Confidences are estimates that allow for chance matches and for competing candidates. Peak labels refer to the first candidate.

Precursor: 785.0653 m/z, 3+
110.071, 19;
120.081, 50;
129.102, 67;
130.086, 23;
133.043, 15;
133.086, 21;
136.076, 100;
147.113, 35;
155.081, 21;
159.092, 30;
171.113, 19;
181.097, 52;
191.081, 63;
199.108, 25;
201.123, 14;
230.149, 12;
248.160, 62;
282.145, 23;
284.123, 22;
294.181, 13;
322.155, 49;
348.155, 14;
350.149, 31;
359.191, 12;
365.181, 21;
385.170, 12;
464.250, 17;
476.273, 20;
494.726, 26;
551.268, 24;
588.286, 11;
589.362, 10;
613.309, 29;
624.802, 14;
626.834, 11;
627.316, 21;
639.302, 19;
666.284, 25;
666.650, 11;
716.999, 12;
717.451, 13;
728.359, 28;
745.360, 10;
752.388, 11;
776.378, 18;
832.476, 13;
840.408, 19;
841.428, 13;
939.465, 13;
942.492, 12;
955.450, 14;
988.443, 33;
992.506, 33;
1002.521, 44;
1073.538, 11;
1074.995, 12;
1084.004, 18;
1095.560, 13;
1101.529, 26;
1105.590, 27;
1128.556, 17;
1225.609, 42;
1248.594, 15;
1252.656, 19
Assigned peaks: 120.081 (imm. F) | 129.102 (y1-18) | 130.086 (y1-17) | 133.043 (imm. C(cam)) | 136.076 (imm. Y) | 147.113 (y1) | 159.092 (imm. W) | 230.149 (y2-18) | 248.160 (y2) | 322.155 (a2) | 350.149 (b2) | 359.191 (y3-18) | 476.273 (y4) | 494.726 (b7^2) | 551.268 (b8^2) | 624.802 (b9^2) | 626.834 (y10^2) | 666.284 (b4) | 717.451 (y6) | 832.476 (y7) | 939.465 (b14^2) | 988.443 (b7) | 992.506 (y8) | 1002.521 (y16^2) | 1073.538 (a8) | 1095.560 (y17^2) | 1101.529 (b8) | 1105.590 (y9) | 1248.594 (b9) | 1252.656 (y10)
Rank 1: YWC[Carbamidomethyl]RPPQIFLC[Carbamidomethyl]DKIVETK
Posterior probability: 0.99
Could also be: none close
Calculated mass: 2352.1759 Da
Share of listed intensity explained: 56%
Source protein: CMRF35-like molecule 8 (CD300A, Q9UGN4)
Observed mass: 2352.174 Da

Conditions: This one is from Homo sapiens. Recorded for this sample: material: urine; clinical group: healthy; extract: protein fraction (ultrafiltration retentate, digested); fraction: fraction 7-9; method: LC-MS/MS, Q Exactive. Fragment ions were generated by HCD.